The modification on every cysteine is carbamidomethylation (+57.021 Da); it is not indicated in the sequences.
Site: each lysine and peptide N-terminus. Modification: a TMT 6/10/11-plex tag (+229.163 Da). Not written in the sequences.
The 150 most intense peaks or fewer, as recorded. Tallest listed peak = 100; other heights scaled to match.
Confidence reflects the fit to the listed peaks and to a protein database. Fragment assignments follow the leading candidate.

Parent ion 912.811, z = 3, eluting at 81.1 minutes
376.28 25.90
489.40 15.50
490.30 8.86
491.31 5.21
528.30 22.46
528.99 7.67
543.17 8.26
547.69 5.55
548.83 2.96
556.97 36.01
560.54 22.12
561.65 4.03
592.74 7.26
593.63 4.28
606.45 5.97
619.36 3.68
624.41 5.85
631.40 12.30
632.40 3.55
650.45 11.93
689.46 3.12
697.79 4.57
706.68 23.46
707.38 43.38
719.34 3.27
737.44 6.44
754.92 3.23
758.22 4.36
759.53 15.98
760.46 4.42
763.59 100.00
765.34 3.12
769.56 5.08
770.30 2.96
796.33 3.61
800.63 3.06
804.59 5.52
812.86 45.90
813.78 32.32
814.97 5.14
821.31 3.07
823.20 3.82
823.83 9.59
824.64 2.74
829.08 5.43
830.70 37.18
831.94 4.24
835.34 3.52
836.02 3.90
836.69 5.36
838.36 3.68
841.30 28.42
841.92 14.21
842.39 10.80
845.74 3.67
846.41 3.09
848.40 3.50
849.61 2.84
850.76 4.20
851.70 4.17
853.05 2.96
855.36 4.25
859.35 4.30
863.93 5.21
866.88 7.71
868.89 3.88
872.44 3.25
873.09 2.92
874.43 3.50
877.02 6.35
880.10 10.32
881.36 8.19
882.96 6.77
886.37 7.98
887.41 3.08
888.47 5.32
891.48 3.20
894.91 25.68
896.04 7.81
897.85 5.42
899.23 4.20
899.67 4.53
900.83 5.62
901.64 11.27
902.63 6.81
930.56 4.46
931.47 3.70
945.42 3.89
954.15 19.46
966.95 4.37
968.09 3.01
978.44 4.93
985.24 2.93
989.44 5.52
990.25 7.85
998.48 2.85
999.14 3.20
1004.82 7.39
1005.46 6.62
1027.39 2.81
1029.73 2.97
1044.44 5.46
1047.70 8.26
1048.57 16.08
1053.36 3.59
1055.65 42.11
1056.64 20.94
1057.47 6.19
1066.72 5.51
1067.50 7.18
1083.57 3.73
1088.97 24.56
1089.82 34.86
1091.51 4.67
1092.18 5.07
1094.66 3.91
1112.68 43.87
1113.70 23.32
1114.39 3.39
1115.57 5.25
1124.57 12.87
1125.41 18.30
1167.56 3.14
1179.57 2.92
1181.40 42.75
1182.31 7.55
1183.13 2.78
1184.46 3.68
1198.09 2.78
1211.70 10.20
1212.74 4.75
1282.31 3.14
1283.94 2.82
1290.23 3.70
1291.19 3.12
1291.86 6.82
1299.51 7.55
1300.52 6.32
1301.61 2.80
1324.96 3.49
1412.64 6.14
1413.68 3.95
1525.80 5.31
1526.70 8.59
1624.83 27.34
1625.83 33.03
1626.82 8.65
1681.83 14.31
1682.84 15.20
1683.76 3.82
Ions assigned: 376.28 y1, 489.40 y2, 560.54 y3, 631.40 y4, 759.53 y5, 830.70 y6, 901.64 y7, 1055.65 y9, 528.30 y9^2, 1112.68 y10, 556.97 y10^2, 1211.70 y11, 606.45 y11^2, 796.33 b4, 1184.46 b7, 1299.51 b8, 650.45 b8^2, 1412.64 b9, 1525.80 b10, 763.59 b10^2, 1624.83 b11, 812.86 b11^2, 1681.83 b12, 841.30 b12^2, 954.15 b15^2, 1088.97 b18^2, 1124.57 b19^2, 1181.40 b20^2, 1067.50 b6-H2O, 561.65 y3 13C, 632.40 y4 13C, 760.46 y5 13C, 902.63 y7 13C, 1056.64 y9 13C, 1113.70 y10 13C, 1212.74 y11 13C, 1300.52 b8 13C, 1413.68 b9 13C, 1625.83 b11 13C, 1682.84 b12 13C
Proposed sequence: CFCVECVDLLVGPGAAQAAIK
Assignment confidence: high, 99%
PTMs: only the fixed ones | Monoisotopic mass: 2735.4214 Da | Cleavages seen: 14 of 20 | Protein match: DNA (cytosine-5)-methyltransferase 3A (Dnmt3a, O88508)

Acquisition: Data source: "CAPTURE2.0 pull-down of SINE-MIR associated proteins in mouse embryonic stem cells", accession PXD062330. Sample organism: Mus musculus. Recorded for this sample: strain: embryonic stem cells; material: cells; extract: CAPTURE2.0 biotin pull-down (biotinylated dCas9 with MIR-targeting sgRNAs). Proteolysis was carried out with trypsin. Acquired on Orbitrap Eclipse with CID. Fragment m/z values are accurate only to about 0.5.